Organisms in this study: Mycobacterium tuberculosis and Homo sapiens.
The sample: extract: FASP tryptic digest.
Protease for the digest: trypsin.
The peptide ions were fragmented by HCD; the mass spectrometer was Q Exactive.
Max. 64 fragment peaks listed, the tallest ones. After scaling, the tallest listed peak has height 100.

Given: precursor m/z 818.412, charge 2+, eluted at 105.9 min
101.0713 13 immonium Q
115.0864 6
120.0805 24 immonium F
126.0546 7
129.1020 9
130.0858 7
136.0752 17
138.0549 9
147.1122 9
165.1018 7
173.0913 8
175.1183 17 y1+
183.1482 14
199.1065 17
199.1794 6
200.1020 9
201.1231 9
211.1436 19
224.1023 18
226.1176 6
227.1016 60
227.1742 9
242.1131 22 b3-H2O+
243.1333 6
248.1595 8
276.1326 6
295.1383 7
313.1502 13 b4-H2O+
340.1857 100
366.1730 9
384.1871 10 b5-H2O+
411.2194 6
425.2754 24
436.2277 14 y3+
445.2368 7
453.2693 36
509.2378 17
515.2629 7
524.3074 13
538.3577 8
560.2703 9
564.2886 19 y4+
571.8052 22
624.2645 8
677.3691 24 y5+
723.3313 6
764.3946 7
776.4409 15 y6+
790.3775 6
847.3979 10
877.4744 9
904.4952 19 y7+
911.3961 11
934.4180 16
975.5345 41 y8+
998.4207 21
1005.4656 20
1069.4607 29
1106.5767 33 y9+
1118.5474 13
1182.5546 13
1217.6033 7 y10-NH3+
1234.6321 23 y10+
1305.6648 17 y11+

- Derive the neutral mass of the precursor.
  1634.809 Da, where the mass equals 2 times (m/z − 1.00728).

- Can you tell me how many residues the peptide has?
  Residue count: 15.

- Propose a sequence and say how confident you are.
  GTTAAQMAQVLQFNR
Chance of being right: 99%

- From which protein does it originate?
  Serpin B10 (SERPINB10, P48595, Homo sapiens), residues 48 to 62.

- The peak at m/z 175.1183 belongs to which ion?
  It is y1+ at m/z 175.1183: the last residue (R), charge 1+.